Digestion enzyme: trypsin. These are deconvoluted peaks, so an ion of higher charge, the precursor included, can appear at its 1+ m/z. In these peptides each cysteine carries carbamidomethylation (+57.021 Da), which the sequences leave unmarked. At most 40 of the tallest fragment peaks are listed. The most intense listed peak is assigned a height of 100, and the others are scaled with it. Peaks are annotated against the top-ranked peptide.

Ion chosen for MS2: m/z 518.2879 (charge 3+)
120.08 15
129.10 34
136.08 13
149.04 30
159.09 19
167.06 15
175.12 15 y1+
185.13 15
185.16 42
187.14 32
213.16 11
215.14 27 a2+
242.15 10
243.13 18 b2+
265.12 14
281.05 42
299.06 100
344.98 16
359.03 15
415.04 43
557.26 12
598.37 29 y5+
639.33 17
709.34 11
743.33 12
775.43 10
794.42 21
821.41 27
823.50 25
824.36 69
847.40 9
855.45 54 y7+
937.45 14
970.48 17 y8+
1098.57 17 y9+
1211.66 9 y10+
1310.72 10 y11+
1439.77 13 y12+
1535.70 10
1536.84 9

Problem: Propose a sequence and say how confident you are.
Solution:
1. IEVLKDPCPLNVR, 99%

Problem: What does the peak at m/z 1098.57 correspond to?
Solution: That's y9+ at m/z 1098.57, in other words the last 9 residues (KDPCPLNVR), charge 1+.

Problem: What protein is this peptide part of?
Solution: Pre-rRNA-processing protein TSR1 homolog (LOC107795459, A0A1S4AAH5, Nicotiana tabacum), residues 300 to 312.